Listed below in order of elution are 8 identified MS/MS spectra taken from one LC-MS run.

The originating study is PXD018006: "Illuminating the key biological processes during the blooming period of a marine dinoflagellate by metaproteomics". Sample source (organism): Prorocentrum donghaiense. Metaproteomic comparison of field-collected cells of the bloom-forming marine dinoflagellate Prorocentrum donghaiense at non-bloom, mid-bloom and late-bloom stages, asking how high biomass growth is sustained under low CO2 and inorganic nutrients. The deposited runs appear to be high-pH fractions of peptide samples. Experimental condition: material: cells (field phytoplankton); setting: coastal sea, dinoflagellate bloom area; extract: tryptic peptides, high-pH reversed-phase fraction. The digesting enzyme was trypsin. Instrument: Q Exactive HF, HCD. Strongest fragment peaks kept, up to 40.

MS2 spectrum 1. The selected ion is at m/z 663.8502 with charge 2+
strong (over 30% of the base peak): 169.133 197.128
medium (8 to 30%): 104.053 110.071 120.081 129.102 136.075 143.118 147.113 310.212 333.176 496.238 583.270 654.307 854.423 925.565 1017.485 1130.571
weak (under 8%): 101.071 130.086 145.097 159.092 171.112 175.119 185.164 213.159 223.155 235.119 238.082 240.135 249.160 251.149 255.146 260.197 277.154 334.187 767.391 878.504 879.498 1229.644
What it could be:
1) PVLYSLASYGEK [high]
Formula: C62H95N13O19
Explained intensity: 76%
Bonds covered: 10 of 11
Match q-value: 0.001
Marked peaks:
m/z 169.133: a2
m/z 197.128: b2
m/z 129.102: y1-H2O
m/z 1130.571: y10
m/z 136.075: imm. Y
m/z 854.423: y8
m/z 310.212: b3
m/z 1017.485: y9
m/z 147.113: y1
m/z 583.270: y5
m/z 333.176: y3
m/z 654.307: y6
m/z 496.238: y4
m/z 767.391: y7
m/z 249.160: int(LY-CO)
m/z 130.086: y1-NH3
m/z 277.154: int(LY)
m/z 185.164: int(VL-CO)
m/z 1229.644: y11
m/z 213.159: int(VL)

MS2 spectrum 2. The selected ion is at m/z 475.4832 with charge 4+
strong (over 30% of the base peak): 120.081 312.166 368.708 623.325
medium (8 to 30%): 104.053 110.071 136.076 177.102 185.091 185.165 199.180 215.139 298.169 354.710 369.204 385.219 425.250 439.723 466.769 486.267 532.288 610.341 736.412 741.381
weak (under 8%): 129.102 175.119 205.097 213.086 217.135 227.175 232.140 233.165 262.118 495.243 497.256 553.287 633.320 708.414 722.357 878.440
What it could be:
1) DPFGNYVVQHMLQHGR at M+1 [fairly high]
Formula: C84H124N26O23S
Explained intensity: 31%
Bonds covered: 8 of 15
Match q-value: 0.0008
From protein: PUM-HD domain-containing protein (PCOR1329_LOCUS26351, A0ABN9S426)
Marked peaks:
m/z 120.081: imm. F
m/z 110.071: imm. H
m/z 136.076: imm. Y
m/z 185.091: a2
m/z 104.053: imm. M
m/z 741.381: y6
m/z 439.723: y7²⁺
m/z 610.341: y5
m/z 495.243: y8-NH3²⁺
m/z 878.440: y7
m/z 553.287: y9²⁺
m/z 213.086: b2
m/z 175.119: y1
m/z 497.256: y4
m/z 232.140: y2

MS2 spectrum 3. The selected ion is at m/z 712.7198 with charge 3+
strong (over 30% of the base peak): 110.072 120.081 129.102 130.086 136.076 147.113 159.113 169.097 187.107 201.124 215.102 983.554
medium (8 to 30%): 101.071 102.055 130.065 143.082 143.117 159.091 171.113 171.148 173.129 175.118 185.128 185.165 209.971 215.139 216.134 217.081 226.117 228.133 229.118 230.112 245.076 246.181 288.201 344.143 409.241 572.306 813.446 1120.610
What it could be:
1) VDEESKLTLHGLLQYYVK at M+1 [high]
Formula: C98H155N23O30
Explained intensity: 67%
Bonds covered: 9 of 17
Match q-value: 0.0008
Marked peaks:
m/z 136.076: imm. Y
m/z 129.102: y1-H2O
m/z 110.072: imm. H
m/z 147.113: y1
m/z 215.102: b2
m/z 187.107: a2
m/z 130.086: y1-NH3
m/z 983.554: y8
m/z 101.071: imm. Q
m/z 246.181: y2
m/z 1120.610: y9
m/z 143.117: int(GL-CO)
m/z 245.076: int(DE)
m/z 813.446: y6
m/z 102.055: imm. E
m/z 215.139: int(LT)
m/z 572.306: y4
m/z 171.113: int(GL)
m/z 344.143: b3
m/z 217.081: int(ES)
m/z 216.134: int(SK)
m/z 409.241: y3

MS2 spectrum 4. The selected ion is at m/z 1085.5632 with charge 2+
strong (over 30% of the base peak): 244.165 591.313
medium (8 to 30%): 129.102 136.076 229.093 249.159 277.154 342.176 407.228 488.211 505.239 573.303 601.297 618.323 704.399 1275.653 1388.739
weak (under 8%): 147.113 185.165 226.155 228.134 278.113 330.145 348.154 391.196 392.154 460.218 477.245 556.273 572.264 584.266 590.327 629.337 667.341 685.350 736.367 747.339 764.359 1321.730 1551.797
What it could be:
1) LYNNLYIGSQDALIPSYPK at M+1 [high]
Formula: C101H153N23O30
Explained intensity: 86%
Bonds covered: 11 of 18
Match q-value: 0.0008
Marked peaks:
m/z 591.313: y5
m/z 244.165: y2
m/z 505.239: b4
m/z 136.076: imm. Y
m/z 1275.653: y12
m/z 342.176: int(NNL)
m/z 618.323: b5
m/z 573.303: y5-H2O
m/z 229.093: int(NN)
m/z 277.154: b2
m/z 249.159: a2
m/z 601.297: b5-NH3
m/z 488.211: b4-NH3
m/z 704.399: y6
m/z 129.102: y1-H2O
m/z 407.228: y3
m/z 1388.739: y13
m/z 391.196: b3
m/z 764.359: b6-NH3
m/z 477.245: a4
m/z 1551.797: y14
m/z 147.113: y1
m/z 392.154: int(YNN)
m/z 330.145: int(PSY-H2O)
m/z 278.113: int(YN)
m/z 226.155: y2-H2O
m/z 348.154: int(PSY)
m/z 228.134: int(NL)
m/z 590.327: a5

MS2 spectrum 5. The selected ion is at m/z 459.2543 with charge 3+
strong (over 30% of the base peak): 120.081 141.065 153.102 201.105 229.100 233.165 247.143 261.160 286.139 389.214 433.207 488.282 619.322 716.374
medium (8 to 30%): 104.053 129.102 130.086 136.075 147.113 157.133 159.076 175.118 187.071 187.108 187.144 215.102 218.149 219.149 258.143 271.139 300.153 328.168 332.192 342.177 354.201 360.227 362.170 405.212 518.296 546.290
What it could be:
1) ADVFIIPMVGNAK at M+1 [high]
Formula: C63H103N15O17S
Explained intensity: 89%
Bonds covered: 11 of 12
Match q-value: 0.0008
From protein: HpcH/HpaI aldolase/citrate lyase domain-containing protein (PCOR1329_LOCUS28404, A0ABN9SBY0)
Marked peaks:
m/z 286.139: b3
m/z 716.374: y7
m/z 120.081: imm. F
m/z 488.282: y5
m/z 389.214: y4
m/z 247.143: int(VF)
m/z 201.105: int(PM-CO)
m/z 433.207: b4
m/z 233.165: int(FI-CO)
m/z 619.322: y6
m/z 229.100: int(PM)
m/z 261.160: int(FI)
m/z 129.102: y1-H2O
m/z 219.149: int(VF-CO)
m/z 147.113: y1
m/z 405.212: a4
m/z 187.071: b2
m/z 362.170: int(DVF)
m/z 546.290: b5
m/z 218.149: y2
m/z 159.076: a2
m/z 130.086: y1-NH3
m/z 104.053: imm. M
m/z 332.192: y3
m/z 258.143: a3
m/z 187.108: int(DV-CO)
m/z 271.139: int(VGN)
m/z 360.227: int(VFI)
m/z 518.296: a5
m/z 342.177: int(VGNA)
m/z 328.168: int(PMV)
m/z 215.102: int(DV)

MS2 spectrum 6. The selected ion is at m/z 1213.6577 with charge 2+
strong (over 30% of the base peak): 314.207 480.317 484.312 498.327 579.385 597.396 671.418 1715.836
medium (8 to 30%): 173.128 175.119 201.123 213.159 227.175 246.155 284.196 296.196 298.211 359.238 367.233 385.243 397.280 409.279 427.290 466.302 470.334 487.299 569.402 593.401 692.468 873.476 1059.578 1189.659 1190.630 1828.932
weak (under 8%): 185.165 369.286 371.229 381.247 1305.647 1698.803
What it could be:
1) TVILAVLPANQDMSVSDALQLAR at M+1 [high]
Formula: C105H181N29O34S
Explained intensity: 81%
Bonds covered: 14 of 22
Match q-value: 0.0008
From protein: Dynamin-type G domain-containing protein (PCOR1329_LOCUS18076, A0ABN9R958)
Marked peaks:
m/z 1715.836: y16
m/z 480.317: b5-H2O
m/z 498.327: b5
m/z 579.385: b6-H2O
m/z 314.207: b3
m/z 597.396: b6
m/z 671.418: y6
m/z 201.123: b2
m/z 427.290: b4
m/z 397.280: int(VILA)
m/z 284.196: int(LAV)
m/z 175.119: y1
m/z 1828.932: y17
m/z 873.476: y8
m/z 298.211: int(ILA)
m/z 409.279: b4-H2O
m/z 296.196: b3-H2O
m/z 213.159: int(VI)
m/z 470.334: a5
m/z 173.128: a2
m/z 246.155: y2
m/z 1059.578: y10
m/z 227.175: int(IL)
m/z 487.299: y4
m/z 569.402: a6
m/z 692.468: b7-H2O
m/z 359.238: y3
m/z 185.165: int(VI-CO)
m/z 381.247: int(AVLP)
m/z 1305.647: y12
m/z 1698.803: y16-NH3

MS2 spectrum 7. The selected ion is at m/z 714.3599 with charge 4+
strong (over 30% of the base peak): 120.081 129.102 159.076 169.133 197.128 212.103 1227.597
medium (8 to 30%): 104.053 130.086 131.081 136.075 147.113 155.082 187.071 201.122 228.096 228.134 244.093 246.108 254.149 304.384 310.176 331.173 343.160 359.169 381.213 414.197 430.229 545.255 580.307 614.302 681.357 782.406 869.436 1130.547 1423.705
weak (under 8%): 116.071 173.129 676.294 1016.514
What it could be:
1) SASLGEMIGGLADAGVPVPGGFSTTAQAYK at M+2 [high]
Formula: C125H198N32O42S
Explained intensity: 90%
Bonds covered: 15 of 29
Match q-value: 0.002
Marked peaks:
m/z 169.133: int(VP-CO)
m/z 1227.597: y12
m/z 120.081: imm. F
m/z 197.128: int(VP)
m/z 129.102: y1-H2O
m/z 212.103: int(PGG)
m/z 159.076: b2
m/z 155.082: int(PG)
m/z 147.113: y1
m/z 228.096: b3-H2O
m/z 244.093: int(DAG)
m/z 359.169: int(PGGF)
m/z 869.436: y8
m/z 136.075: imm. Y
m/z 1130.547: y11
m/z 614.302: y12²⁺
m/z 130.086: y1-NH3
m/z 131.081: a2
m/z 254.149: int(GVP)
m/z 681.357: y6
m/z 782.406: y7
m/z 228.134: int(IGG)
m/z 1423.705: y14
m/z 381.213: y3
m/z 187.071: int(GE)
m/z 310.176: y2
m/z 246.108: b3
m/z 343.160: int(DAGV)
m/z 104.053: imm. M
m/z 580.307: y5
m/z 545.255: b6
m/z 201.122: int(SL)
m/z 173.129: int(SL-CO)
m/z 676.294: b7
m/z 1016.514: b11

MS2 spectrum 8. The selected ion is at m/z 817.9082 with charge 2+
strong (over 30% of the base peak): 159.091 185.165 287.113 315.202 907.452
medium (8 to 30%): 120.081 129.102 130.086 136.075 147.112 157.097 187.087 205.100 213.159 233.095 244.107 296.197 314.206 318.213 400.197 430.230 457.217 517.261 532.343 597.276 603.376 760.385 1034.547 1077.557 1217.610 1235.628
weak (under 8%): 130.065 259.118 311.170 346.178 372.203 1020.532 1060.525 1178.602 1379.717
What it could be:
1) [Carbamyl]-GWLGTGIFGSVSDPAK [fairly high]
Formula: C74H111N19O23
Explained intensity: 66%
Bonds covered: 11 of 15
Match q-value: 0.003
From protein: Uncharacterized protein (PCOR1329_LOCUS16203, A0ABN9R5W7)
Marked peaks:
m/z 287.113: b2
m/z 159.091: imm. W
m/z 315.202: y3
m/z 907.452: y9
m/z 400.197: b3
m/z 1235.628: y13
m/z 760.385: y8
m/z 120.081: imm. F
m/z 1077.557: y11
m/z 147.112: y1
m/z 597.276: b6-H2O
m/z 129.102: y1-H2O
m/z 457.217: b4
m/z 517.261: y5
m/z 430.230: y4
m/z 1217.610: y13-H2O
m/z 130.086: y1-NH3
m/z 1020.532: y10
m/z 259.118: a2
m/z 1178.602: y12
m/z 1060.525: y11-NH3
m/z 372.203: a3